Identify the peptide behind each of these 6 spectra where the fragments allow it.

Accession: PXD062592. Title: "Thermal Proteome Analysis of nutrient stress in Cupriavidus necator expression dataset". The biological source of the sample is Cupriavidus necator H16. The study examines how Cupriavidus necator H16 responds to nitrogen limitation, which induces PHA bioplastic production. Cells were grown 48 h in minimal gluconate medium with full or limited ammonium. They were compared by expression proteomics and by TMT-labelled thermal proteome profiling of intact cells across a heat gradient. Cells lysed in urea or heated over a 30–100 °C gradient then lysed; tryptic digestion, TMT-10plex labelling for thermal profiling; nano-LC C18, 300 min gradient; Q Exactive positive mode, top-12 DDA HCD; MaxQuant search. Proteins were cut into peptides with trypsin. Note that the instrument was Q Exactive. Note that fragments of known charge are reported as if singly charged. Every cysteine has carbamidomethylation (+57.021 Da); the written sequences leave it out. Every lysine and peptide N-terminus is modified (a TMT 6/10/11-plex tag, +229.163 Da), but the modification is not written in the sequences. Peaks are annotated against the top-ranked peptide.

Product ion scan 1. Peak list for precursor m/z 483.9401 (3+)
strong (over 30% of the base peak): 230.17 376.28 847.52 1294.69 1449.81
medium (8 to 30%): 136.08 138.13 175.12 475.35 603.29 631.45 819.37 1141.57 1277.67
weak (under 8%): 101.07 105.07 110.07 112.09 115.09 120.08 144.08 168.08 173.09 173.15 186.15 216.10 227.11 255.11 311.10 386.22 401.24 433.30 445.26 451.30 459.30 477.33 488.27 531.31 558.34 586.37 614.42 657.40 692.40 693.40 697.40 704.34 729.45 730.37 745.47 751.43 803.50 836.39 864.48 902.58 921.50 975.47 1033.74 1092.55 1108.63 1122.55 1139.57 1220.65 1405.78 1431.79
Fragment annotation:
376.28: y1
475.35: y2
631.45: y3
847.52: y5
401.24: b2
488.27: b3
603.29: b4
704.34: b5
819.37: b6
975.47: b7
614.42: y3-NH3
729.45: y4-NH3
1449.81: prec
112.09: imm. R-NH3
230.17: whole tag
Possible peptides:
1. GNSDTDRVK (99%)
Chemical formula: C54[13C]8H106N16[15N]2O21 | Residues whose order the peaks leave open: G1-N2

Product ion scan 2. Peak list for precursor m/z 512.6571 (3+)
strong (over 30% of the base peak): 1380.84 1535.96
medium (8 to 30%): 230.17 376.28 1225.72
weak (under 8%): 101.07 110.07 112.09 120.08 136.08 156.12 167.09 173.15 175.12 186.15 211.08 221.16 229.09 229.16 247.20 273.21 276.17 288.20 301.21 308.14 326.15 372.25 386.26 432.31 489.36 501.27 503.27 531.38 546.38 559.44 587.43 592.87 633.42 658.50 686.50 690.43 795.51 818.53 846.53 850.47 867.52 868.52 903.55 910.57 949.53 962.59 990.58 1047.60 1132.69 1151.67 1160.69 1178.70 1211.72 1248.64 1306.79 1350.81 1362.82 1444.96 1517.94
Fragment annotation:
376.28: y1
489.36: y2
546.38: y3
633.42: y4
690.43: y5
850.47: y6
949.53: y7
587.43: b1
686.50: b2
846.53: b3
903.55: b4
990.58: b5
1047.60: b6
1160.69: b7
559.44: a1
658.50: a2
818.53: a3
962.59: a5
1132.69: a7
1535.96: prec
230.17: whole tag
Possible peptides:
1. KVCGSGLK (99%)
Chemical formula: C59[13C]12H125N14[15N]3O17S | From protein: Acetyl-CoA acetyltransferase (phaA, P14611) | Residues whose order the peaks leave open: none

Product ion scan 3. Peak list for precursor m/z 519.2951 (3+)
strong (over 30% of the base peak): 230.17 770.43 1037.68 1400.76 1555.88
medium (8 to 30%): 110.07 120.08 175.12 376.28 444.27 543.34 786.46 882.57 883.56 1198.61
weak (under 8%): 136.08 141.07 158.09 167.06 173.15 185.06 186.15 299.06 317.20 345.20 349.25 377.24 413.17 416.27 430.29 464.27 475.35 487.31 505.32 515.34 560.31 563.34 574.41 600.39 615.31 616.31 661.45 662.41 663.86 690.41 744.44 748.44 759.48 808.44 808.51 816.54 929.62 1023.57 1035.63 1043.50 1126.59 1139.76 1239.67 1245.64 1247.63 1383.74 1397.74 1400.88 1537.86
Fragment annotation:
376.28: y1
505.32: y2
748.44: y5
1126.59: y9
1239.67: y10
317.20: b1
430.29: b2
487.31: b3
600.39: b4
808.44: b6
1555.88: prec
230.17: whole tag
Possible peptides:
1. SLGIADGSVEK, carrying a sodium ion in place of a proton (+21.982 Da) at an undetermined site (40%)

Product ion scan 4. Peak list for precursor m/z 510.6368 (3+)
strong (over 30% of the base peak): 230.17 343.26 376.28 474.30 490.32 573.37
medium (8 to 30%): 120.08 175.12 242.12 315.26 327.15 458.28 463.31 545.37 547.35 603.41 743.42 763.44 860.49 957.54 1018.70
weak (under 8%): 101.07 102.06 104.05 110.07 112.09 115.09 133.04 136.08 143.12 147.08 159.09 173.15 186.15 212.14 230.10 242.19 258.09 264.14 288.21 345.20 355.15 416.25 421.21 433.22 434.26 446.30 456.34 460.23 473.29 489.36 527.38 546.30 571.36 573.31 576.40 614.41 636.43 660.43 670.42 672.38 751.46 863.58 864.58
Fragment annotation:
376.28: y1
490.32: y2
603.41: y3
763.44: y4
860.49: y5
957.54: y6
343.26: b1
474.30: b2
573.37: b3
670.42: b4
473.29: y2-NH3
315.26: a1
446.30: a2
545.37: a3
230.10: internal-PC-CO
258.09: internal-PC
355.15: internal-PPC
104.05: imm. M
133.04: imm. C(cam)
230.17: whole tag
Possible peptides:
1. LMVPPCINK (99%)
Chemical formula: C63[13C]8H122N14[15N]2O16S2 | From protein: Poly(3-hydroxyalkanoate) polymerase subunit PhaC (phaC, P23608) | Residues whose order the peaks leave open: none

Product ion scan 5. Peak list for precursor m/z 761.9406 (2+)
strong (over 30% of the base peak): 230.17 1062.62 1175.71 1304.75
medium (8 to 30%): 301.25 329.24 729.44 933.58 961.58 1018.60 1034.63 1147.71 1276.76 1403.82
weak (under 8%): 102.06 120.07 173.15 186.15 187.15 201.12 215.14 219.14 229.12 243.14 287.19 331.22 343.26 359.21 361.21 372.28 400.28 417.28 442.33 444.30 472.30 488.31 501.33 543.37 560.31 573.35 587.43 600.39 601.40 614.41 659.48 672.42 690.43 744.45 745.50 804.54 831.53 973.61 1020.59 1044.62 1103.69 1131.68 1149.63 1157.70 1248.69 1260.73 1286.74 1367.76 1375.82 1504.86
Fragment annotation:
120.07: y1
219.14: y2
587.43: b1
745.50: b3
961.58: b5
1062.62: b6
1175.71: b7
1304.75: b8
1403.82: b9
102.06: y1-H2O
201.12: y2-H2O
1044.62: b6-H2O
1157.70: b7-H2O
1286.74: b8-H2O
933.58: a5
1034.63: a6
1147.71: a7
1276.76: a8
1375.82: a9
187.15: internal-TL-CO
215.14: internal-TL
229.12: internal-EV
243.14: internal-LE
230.17: whole tag
Possible peptides:
1. KTGSETLEVT (99%)
Chemical formula: C60[13C]8H117N13[15N]2O23 | From protein: ATP-dependent Clp protease ATP-binding subunit (clpC2, Q0K1F3) | Residues whose order the peaks leave open: T2-G3, S4-E5

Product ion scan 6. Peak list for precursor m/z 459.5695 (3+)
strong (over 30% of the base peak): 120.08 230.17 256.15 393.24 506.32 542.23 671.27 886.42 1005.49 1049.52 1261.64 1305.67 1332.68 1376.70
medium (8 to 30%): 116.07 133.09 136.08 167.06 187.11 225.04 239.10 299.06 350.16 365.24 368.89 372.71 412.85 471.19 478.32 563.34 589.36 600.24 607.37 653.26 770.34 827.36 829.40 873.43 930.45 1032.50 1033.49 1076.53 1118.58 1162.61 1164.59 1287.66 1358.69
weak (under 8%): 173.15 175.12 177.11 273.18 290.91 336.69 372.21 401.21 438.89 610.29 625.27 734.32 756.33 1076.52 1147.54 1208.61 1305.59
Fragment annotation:
187.11: y2
671.27: y6
770.34: y7
393.24: b1
506.32: b2
607.37: b3
873.43: b5
930.45: b6
1287.66: b9
653.26: y6-H2O
589.36: b3-H2O
365.24: a1
478.32: a2
1376.70: prec
120.08: imm. F
136.08: imm. Y
230.17: whole tag
Possible peptides:
1. YLTVEGFLPA and a calcium ion in place of two protons (+37.947 Da), position not fixed by the fragments (90%)
From protein: Cysteine synthase (cysK4, Q0JYL4)